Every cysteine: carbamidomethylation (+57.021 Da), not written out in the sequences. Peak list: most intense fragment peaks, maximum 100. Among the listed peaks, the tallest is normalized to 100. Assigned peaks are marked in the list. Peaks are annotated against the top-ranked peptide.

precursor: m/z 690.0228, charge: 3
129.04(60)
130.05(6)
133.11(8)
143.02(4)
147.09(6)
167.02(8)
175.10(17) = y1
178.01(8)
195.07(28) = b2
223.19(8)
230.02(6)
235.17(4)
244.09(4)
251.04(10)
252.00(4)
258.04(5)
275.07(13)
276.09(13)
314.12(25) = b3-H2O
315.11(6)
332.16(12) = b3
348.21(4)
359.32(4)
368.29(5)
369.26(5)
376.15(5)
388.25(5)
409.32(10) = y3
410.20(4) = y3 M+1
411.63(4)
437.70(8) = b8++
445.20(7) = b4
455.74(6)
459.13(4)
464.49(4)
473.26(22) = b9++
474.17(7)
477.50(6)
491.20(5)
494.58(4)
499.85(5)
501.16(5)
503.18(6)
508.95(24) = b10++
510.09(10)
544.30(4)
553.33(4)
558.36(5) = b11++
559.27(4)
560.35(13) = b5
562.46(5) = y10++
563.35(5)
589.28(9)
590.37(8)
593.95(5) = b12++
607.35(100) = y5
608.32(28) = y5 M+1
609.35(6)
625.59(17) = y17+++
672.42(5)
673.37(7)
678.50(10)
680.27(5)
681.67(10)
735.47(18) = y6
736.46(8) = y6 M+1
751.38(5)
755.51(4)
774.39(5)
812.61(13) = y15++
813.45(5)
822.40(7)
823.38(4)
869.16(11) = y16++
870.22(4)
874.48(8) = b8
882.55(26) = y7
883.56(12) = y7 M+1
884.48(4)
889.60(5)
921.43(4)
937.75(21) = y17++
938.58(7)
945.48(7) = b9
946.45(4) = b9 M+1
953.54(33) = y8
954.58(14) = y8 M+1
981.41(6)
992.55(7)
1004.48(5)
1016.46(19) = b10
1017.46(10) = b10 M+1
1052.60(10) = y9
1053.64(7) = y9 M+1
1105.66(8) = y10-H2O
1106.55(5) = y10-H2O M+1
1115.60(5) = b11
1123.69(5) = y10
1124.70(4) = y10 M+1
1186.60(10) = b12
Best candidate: GHHLDQGEAAVAFKPTPHR (99%)
Modified residues: none; Elemental formula: C91H138N30O26; Monoisotopic mass: 2067.0399 Da; Intensity explained: 59%; Cleavages seen: 13 of 18; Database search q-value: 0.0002; Neutral mass: 2067.047 Da

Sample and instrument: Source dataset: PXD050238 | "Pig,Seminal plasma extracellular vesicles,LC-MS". This sample is of Sus scrofa domesticus origin. Sample conditions: strain: Yorkshire; material: seminal plasma extracellular vesicles; extract: ultracentrifugation-isolated vesicles, urea lysis, FASP trypsin digest. Proteins were cut into peptides with trypsin. The measurements used Orbitrap Fusion as the mass spectrometer and HCD for fragmentation. Low-resolution MS/MS; allow 0.5 m/z on fragment masses.